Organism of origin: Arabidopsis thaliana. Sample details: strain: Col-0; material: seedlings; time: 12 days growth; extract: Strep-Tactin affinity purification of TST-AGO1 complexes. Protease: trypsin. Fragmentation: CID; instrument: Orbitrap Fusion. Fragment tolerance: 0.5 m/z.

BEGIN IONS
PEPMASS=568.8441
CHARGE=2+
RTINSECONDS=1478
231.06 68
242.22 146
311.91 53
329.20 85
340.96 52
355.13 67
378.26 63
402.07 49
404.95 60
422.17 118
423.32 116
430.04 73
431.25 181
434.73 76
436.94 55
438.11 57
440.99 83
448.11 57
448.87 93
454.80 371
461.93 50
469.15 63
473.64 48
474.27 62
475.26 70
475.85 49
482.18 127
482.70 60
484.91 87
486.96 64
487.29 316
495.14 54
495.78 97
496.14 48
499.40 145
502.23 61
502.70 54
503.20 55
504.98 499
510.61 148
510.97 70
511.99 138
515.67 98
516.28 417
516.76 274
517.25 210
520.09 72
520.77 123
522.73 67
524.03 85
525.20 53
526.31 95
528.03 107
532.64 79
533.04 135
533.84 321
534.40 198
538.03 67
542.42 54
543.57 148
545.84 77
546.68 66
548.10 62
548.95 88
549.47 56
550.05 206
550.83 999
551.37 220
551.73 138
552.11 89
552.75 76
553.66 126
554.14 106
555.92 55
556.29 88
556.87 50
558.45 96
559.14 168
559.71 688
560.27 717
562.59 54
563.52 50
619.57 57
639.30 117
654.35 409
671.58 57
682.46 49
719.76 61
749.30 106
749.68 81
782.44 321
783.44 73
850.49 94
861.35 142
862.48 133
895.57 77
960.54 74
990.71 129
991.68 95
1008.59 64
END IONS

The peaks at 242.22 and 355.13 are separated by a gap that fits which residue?
Gap 112.91: leucine or isoleucine (L/I), residue mass 113.08.

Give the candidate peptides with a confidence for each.
GAILKHEIQK
Certainty: 0.99

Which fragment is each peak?
- parent-H2O^2, 560.27
- y8^2, 504.98
- y5, 654.35
- y6, 782.44
- b3, 242.22
- b9, 990.71
- b7, 749.30
- b9 iso1, 991.68
- y7, 895.57
- y6 iso1, 783.44
- b4, 355.13
- y8, 1008.59

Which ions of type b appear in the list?
b3, b4, b7 and b9.

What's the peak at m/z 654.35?
Peak m/z 654.35 -> y5: the last 5 residues (HEIQK), charge 1+.

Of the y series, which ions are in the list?
y5, y6, y7 and y8.

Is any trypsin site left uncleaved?
1, on the C-terminal side of K5.